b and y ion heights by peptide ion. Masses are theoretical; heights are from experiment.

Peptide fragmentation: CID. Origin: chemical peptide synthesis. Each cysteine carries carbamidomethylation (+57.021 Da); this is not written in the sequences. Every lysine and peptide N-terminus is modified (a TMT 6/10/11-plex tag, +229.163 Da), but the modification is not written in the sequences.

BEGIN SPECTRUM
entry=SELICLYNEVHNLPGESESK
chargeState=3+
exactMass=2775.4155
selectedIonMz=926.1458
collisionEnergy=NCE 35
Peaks
317.202 30 b1+
376.276 151 y1+
446.245 30 b2+
463.308 91 y2+
481.753 30 y7++
538.295 30 y8++
559.329 45 b3+
592.350 30 y3+
663.846 61 y10++
672.413 106 b4+
679.382 121 y4+
713.380 61 y11++
777.902 30 y12++
794.406 288 b11++
808.425 61 y5+
832.444 121 b5+
834.923 76 y13++
851.427 878 b12++
865.446 121 y6+
907.969 651 b13++
916.455 76 y14++
945.528 136 b6+
956.495 30 b14++
962.499 999 y7+
972.997 30 y15++
985.006 121 b15++
1049.527 91 b16++
1053.012 30 y16++
1075.583 182 y8+
1093.043 30 b17++
1108.591 91 b7+
1109.554 76 y17++
1157.565 76 b18++
1166.096 30 y18++
1189.626 151 y9+
1201.081 61 b19++
1222.634 45 b8+
1230.618 45 y19++
1326.685 76 y10+
1351.677 91 b9+
1450.745 151 b10+
END SPECTRUM

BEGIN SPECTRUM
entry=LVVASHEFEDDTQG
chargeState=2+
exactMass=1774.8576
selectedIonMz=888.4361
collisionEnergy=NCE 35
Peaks
305.146 10 y3+
343.254 40 b1+
442.323 70 b2+
483.285 160 b7++
535.199 10 y5+
541.391 100 b3+
556.819 110 b8++
612.428 110 b4+
621.340 260 b9++
664.242 20 y6+
678.854 400 b10++
699.460 120 b5+
736.367 999 b11++
786.891 400 b12++
811.310 60 y7+
836.519 170 b6+
850.920 809 b13++
940.353 20 y8+
965.562 240 b7+
1077.412 40 y9+
1112.630 140 b8+
1164.444 40 y10+
1235.481 40 y11+
1241.673 110 b9+
1334.550 30 y12+
1356.700 60 b10+
1433.618 20 y13+
1471.727 60 b11+
1572.774 30 b12+
END SPECTRUM

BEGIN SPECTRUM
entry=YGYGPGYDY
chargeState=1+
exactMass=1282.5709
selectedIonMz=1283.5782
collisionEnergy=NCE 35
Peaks
393.234 30 b1+
450.255 60 b2+
613.318 180 b3+
614.246 50 y5+
670.340 190 b4+
671.267 50 y6+
767.393 10 b5+
824.414 70 b6+
834.330 10 y7+
891.352 30 y8+
987.477 180 b7+
1102.504 999 b8+
END SPECTRUM

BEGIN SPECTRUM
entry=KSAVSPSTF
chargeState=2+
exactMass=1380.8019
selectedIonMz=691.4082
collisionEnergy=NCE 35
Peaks
267.134 60 y2+
354.166 20 y3+
422.786 470 b4++
451.219 280 y4+
466.302 759 b5++
514.829 50 b6++
538.251 170 y5+
558.345 689 b7++
587.428 230 b1+
608.869 999 b8++
674.460 150 b2+
745.497 130 b3+
795.388 10 y8+
844.566 509 b4+
931.598 749 b5+
1115.682 40 b7+
END SPECTRUM

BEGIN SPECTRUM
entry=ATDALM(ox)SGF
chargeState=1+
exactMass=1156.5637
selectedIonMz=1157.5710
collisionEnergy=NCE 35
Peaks
402.255 60 b2+
517.282 999 b3+
570.259 10 y5+
588.319 390 b4+
701.403 769 b5+
756.323 20 y7+
848.439 509 b6+
857.371 40 y8+
935.471 360 b7+
992.492 410 b8+
END SPECTRUM

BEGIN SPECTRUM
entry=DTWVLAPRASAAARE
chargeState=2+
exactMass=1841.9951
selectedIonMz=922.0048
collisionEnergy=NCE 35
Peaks
345.197 30 b1+
446.236 20 y4+
604.305 20 y6+
632.324 50 b3+
663.872 10 b10++
675.342 30 y7+
699.391 20 b11++
731.393 60 b4+
734.909 20 b12++
749.910 999 y14++
770.428 20 b13++
844.477 110 b5+
848.478 370 b14++
999.533 10 y10+
1112.617 10 y11+
1168.668 20 b8+
1498.812 10 y14+
END SPECTRUM

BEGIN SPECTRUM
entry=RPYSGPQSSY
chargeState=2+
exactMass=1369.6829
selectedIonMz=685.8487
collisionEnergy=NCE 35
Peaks
269.113 60 y2+
356.145 20 y3+
386.271 290 b1+
395.724 50 b5++
484.204 10 y4+
508.280 979 b7++
551.796 829 b8++
581.257 669 y5+
595.312 999 b9++
638.278 60 y6+
646.387 100 b3+
725.310 40 y7+
733.419 80 b4+
790.441 200 b5+
887.494 30 b6+
888.373 20 y8+
985.426 280 y9+
1015.552 270 b7+
1102.584 80 b8+
1189.616 30 b9+
END SPECTRUM

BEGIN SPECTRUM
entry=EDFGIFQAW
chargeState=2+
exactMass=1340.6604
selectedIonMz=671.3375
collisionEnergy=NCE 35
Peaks
205.097 160 y1+
276.134 559 y2+
359.213 80 b1+
404.193 160 y3+
474.240 80 b2+
551.261 599 y4+
621.308 280 b3+
721.367 80 y6+
791.414 999 b5+
868.435 80 y7+
938.482 360 b6+
1066.541 759 b7+
1137.578 639 b8+
END SPECTRUM

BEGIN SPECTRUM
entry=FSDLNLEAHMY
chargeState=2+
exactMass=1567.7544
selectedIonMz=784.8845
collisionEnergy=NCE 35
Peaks
313.122 30 y2+
377.239 40 b1+
450.181 80 y3+
521.218 60 y4+
579.298 150 b3+
596.769 10 y10++
628.827 999 b9++
650.260 40 y5+
692.382 40 b4+
694.348 859 b10++
763.344 60 y6+
806.425 80 b5+
877.387 10 y7+
919.509 70 b6+
990.471 90 y8+
1048.551 250 b7+
1119.588 500 b8+
1192.530 20 y10+
1256.647 30 b9+
END SPECTRUM

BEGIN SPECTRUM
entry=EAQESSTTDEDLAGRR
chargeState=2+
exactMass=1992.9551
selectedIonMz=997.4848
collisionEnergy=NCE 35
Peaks
331.220 40 y2+
430.250 10 b2+
459.279 20 y4+
466.233 50 y8++
558.308 30 b3+
567.281 10 y10++
572.363 210 y5+
610.797 20 y11++
654.313 100 y12++
687.351 160 b4+
718.834 200 y13++
774.383 50 b5+
782.864 20 y14++
816.432 549 y7+
818.382 290 y15++
861.415 30 b6+
910.429 300 b15++
931.459 120 y8+
962.463 210 b7+
1032.507 10 y9+
1063.510 50 b8+
1133.555 20 y10+
1178.537 999 b9+
1220.587 20 y11+
1307.580 130 b10+
1422.607 370 b11+
1436.661 30 y13+
1535.691 20 b12+
1635.757 20 y15+
1819.851 180 b15+
END SPECTRUM

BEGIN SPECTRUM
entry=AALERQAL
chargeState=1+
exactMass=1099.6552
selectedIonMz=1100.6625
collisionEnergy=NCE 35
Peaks
372.244 260 b2+
485.328 350 b3+
487.299 779 y4+
614.371 679 b4+
616.341 70 y5+
729.425 160 y6+
770.472 999 b5+
800.462 180 y7+
898.531 340 b6+
969.568 599 b7+
END SPECTRUM

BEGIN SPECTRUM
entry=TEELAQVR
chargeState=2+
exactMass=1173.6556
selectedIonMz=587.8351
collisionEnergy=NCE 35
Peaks
175.119 170 y1+
274.187 50 y2+
331.218 170 b1+
402.246 50 y3+
460.260 450 b2+
473.283 140 y4+
589.303 30 b3+
702.387 839 b4+
715.410 549 y6+
773.424 669 b5+
844.452 420 y7+
901.483 999 b6+
1000.551 420 b7+
END SPECTRUM